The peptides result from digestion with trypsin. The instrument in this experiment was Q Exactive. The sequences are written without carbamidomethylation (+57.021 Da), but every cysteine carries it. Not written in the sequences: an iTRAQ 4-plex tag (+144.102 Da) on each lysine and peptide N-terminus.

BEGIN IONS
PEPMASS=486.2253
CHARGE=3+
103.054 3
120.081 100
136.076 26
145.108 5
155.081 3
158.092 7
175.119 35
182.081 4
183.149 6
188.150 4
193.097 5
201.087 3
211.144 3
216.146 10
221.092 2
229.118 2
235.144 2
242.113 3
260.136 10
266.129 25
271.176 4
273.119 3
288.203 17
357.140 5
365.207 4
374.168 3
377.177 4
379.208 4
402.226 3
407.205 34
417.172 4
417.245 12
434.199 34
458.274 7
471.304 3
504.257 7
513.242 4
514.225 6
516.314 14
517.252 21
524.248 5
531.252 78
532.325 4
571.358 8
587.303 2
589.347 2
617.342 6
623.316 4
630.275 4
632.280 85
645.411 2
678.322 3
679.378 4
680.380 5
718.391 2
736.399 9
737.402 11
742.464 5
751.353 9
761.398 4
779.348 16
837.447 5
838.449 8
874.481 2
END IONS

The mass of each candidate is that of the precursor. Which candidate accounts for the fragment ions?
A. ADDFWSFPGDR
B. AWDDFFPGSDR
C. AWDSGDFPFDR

(B)
Match counts for b and y ions: 4 for A, 11 for B and 4 for C.

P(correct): 0.99
Fragment matches: 120.08 is imm. F; 145.11 is tag ion; 155.08 is internal PG; 158.09 is y1-NH3; 175.12 is y1; 188.15 is a1; 216.15 is b1; 242.11 is internal PGS; 266.13 is y5^2; 273.12 is y2-NH3; 357.14 is internal PGSD; 377.18 is y3; 402.23 is b2; 417.17 is y4-NH3; 434.20 is y4; 513.24 is y5-H2O; 514.23 is y5-NH3; 517.25 is b3; 531.25 is y5; 632.28 is b4; 678.32 is y6; 751.35 is a5; 779.35 is b5